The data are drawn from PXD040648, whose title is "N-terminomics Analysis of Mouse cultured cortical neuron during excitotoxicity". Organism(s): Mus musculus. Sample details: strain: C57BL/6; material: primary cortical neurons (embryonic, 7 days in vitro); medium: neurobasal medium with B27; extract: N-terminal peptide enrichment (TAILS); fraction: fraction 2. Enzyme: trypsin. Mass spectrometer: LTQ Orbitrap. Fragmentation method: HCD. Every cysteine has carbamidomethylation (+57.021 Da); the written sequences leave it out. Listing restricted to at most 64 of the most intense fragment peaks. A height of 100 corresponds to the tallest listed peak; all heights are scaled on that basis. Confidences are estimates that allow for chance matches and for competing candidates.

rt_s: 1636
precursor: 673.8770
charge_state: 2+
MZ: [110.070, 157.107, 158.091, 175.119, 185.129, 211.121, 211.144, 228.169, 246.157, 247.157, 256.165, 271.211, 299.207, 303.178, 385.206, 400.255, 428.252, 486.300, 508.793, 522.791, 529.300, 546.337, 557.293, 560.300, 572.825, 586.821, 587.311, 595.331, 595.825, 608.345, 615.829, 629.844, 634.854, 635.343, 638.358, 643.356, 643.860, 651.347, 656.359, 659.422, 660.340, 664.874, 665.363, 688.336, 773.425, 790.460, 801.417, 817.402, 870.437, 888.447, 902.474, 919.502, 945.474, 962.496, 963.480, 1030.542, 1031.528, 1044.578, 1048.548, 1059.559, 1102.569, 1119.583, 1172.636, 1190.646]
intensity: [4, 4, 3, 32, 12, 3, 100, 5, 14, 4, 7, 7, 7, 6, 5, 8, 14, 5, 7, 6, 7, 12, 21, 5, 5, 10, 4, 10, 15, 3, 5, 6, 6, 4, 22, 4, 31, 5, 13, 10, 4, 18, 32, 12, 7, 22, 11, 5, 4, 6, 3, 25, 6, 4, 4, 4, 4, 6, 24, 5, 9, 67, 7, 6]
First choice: AK(me2)AEEMLSK(me2)QR (good)
Elemental formula: C57H103N17O18S; Calculated mass: 1345.7388 Da; Error: +0.5 ppm; Cleavages seen: 10 of 10; Protein: Growth factor receptor-bound protein 2 (Grb2, Q60631); Measured neutral mass: 1345.739 Da; Order taken from the database: none
Explained peaks: y1 175.119; y2 303.178; y4 546.337; y5 659.422; y6 790.460; y7 919.502; y8 1048.548; y9 1119.583; y9++ 560.300; y10++ 638.358; b2 228.169; b3 299.207; b4 428.252; b5 557.293; b6 688.336; b7 801.417; b8 888.447; b9 1044.578; b9++ 522.791; b10 1172.636; b10++ 586.821; y1-H2O 157.107; y1-NH3 158.091; y7-NH3 902.474; y8-H2O 1030.542; y8-NH3 1031.528; y10-NH3++ 629.844; b2-NH3 211.144; b8-H2O 870.437; a3 271.211; a4 400.255; a5 529.300; a6 660.340; a7 773.425; prec-H2O++ 664.874; prec-NH3++ 665.363